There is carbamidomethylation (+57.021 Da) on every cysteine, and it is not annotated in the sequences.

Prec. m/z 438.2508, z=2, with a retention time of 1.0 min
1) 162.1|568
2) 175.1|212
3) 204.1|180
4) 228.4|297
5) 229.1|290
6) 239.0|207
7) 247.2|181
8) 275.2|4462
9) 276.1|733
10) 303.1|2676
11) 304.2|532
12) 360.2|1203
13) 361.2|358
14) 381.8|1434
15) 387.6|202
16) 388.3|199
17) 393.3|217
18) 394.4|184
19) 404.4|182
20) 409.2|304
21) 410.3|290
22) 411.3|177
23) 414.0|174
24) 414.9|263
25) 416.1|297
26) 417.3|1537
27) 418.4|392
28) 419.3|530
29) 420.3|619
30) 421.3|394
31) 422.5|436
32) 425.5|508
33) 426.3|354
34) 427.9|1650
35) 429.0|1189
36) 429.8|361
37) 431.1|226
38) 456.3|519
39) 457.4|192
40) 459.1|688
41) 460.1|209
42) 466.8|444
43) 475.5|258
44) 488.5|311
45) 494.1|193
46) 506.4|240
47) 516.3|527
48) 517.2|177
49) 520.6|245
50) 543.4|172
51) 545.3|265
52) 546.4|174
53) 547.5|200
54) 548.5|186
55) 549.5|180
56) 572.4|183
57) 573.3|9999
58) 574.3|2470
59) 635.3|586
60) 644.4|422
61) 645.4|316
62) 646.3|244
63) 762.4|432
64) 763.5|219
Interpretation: none found

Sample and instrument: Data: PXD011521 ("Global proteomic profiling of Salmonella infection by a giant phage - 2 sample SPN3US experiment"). The protease here was trypsin. MS used: LTQ Orbitrap Velos. Fragment m/z values are accurate only to about 0.5.